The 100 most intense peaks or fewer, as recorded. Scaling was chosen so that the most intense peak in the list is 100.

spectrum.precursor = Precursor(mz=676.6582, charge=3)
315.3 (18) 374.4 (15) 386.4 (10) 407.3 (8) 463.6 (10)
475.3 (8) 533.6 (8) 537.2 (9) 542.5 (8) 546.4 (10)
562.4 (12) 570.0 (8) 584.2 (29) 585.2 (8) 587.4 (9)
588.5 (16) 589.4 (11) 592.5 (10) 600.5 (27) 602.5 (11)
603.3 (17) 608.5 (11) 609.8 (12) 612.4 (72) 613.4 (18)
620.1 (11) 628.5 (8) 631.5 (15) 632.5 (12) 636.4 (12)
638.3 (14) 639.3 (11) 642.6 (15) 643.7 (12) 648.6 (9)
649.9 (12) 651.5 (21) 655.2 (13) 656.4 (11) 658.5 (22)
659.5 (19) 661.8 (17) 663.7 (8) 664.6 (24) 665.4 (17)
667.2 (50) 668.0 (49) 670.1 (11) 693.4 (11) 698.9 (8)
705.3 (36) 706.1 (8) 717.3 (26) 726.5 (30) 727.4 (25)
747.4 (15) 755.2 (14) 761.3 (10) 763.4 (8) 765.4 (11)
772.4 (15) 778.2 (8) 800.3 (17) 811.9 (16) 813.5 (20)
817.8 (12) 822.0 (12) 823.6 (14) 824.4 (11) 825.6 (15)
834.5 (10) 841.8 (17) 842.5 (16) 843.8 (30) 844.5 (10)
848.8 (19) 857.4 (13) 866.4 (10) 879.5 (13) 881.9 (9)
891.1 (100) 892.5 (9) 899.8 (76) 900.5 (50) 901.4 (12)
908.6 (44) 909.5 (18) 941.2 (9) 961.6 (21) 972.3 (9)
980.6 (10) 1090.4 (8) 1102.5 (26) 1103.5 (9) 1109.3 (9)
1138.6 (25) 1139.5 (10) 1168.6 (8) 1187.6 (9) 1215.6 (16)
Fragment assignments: 315.3 y3 +PAK, 386.4 y4 +A, 612.4 y6 +PE, 726.5 y7 +N, 813.5 y8 +S, 407.3 y8++, 667.2 y12++, 908.6 y16++, 475.3 b4, 638.3 b5 +Y, 1102.5 b9, 1215.6 b10 +L, 608.5 b10++, 822.0 b14++, 857.4 b15++ +A, 613.4 y6 isotope, 1103.5 b9 isotope
Top hit: IVFDYGEYDLSNPEAPAK
Assignment confidence: firm
Runners-up: none found
Modifications: none; Elemental formula: C93H134N20O31; Calculated monoisotopic mass: 2026.9524 Da; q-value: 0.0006; Precursor neutral mass: 2026.953 Da; Order not shown by the fragments: I1-V2, F3-D4, E7-D9, P13-E14, P16-K18

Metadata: Species in the dataset: Bathymodiolus thermophilus and Bathymodiolus azoricus. The sample: material: gill tissue. Enzyme used for proteolysis: trypsin. Low-resolution MS/MS; allow 0.5 m/z on fragment masses.